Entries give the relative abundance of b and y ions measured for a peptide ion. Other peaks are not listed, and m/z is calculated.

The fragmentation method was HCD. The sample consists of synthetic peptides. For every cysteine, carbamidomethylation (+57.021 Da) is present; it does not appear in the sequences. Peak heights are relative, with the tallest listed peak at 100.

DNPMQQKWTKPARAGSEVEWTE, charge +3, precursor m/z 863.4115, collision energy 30
148.060 [41] = y1
230.077 [23] = b2
249.108 [100] = y2
327.130 [16] = b3
435.187 [11] = y3
458.170 [8] = b4
586.229 [4] = b5
713.351 [3] = b12^2+
714.288 [6] = b6
855.431 [7] = b15^2+
963.468 [41] = b17^2+
1013.002 [22] = b18^2+
1077.523 [98] = b19^2+
1129.510 [4] = b9
1170.563 [26] = b20^2+
1180.079 [5] = y20^2+
1221.087 [6] = b21^2+
1331.623 [6] = y12

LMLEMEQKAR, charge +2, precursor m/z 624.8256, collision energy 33
175.119 [18] = y1
245.132 [70] = b2
246.156 [10] = y2
358.216 [10] = b3
374.251 [9] = y3
381.700 [12] = y6^2+
446.221 [13] = y7^2+
487.258 [7] = b4
502.310 [20] = y4
502.763 [58] = y8^2+
568.284 [41] = y9^2+
631.352 [33] = y5
762.393 [66] = y6
891.435 [82] = y7
1004.519 [100] = y8
1074.532 [2] = b9
1135.560 [11] = y9

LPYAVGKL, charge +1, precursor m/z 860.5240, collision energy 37
211.144 [60] = b2
260.197 [20] = y2
317.218 [32] = y3
374.207 [61] = b3
416.287 [13] = y4
445.245 [100] = b4
487.324 [11] = y5
544.313 [7] = b5
601.334 [4] = b6
650.387 [3] = y6
729.429 [6] = b7
747.440 [13] = y7

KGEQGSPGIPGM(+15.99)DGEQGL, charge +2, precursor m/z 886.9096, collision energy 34
132.102 [7] = y1
189.123 [4] = y2
315.166 [4] = b3
317.182 [10] = y3
443.225 [5] = b4
500.246 [4] = b5
587.278 [23] = b6
618.273 [4] = y6
741.353 [16] = b8
821.362 [3] = b17^2+
854.437 [100] = b9
919.383 [56] = y9
1155.546 [3] = b12
1186.541 [4] = y12

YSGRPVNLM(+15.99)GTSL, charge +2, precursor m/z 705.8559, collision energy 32
132.102 [20] = y1
219.134 [100] = y2
251.103 [16] = b2
320.182 [8] = y3
377.203 [2] = y4
387.698 [12] = b7^2+
444.240 [51] = b8^2+
464.225 [57] = b4
517.758 [40] = b9^2+
524.238 [6] = y5
546.269 [22] = b10^2+
561.278 [5] = b5
596.793 [12] = b11^2+
640.309 [3] = b12^2+
660.346 [44] = b6
774.389 [82] = b7
887.473 [88] = b8
947.487 [7] = y9
1034.509 [84] = b9
1091.530 [37] = b10
1160.609 [9] = y11
1192.578 [27] = b11
1247.641 [5] = y12
1279.610 [5] = b12

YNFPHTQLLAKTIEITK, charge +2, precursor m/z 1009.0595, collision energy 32
147.113 [8] = y1
248.160 [24] = y2
278.114 [68] = b2
361.245 [10] = y3
425.182 [14] = b3
490.287 [24] = y4
748.446 [25] = y13^2+
796.972 [100] = y14^2+
832.514 [10] = y7
870.506 [44] = y15^2+
888.400 [10] = b7
903.551 [14] = y8
936.007 [8] = b16^2+
1001.484 [9] = b8
1114.568 [26] = b9
1185.605 [9] = b10
1358.825 [12] = y12

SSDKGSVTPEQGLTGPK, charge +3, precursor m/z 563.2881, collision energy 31
147.113 [18] = y1
175.071 [7] = b2
244.166 [10] = y2
301.187 [10] = y3
381.685 [8] = b8^2+
402.235 [12] = y4
463.751 [100] = y9^2+
514.275 [14] = y10^2+
562.247 [12] = b6
572.340 [35] = y6
661.315 [39] = b7
700.399 [38] = y7
762.363 [40] = b8
829.441 [27] = y8
926.494 [60] = y9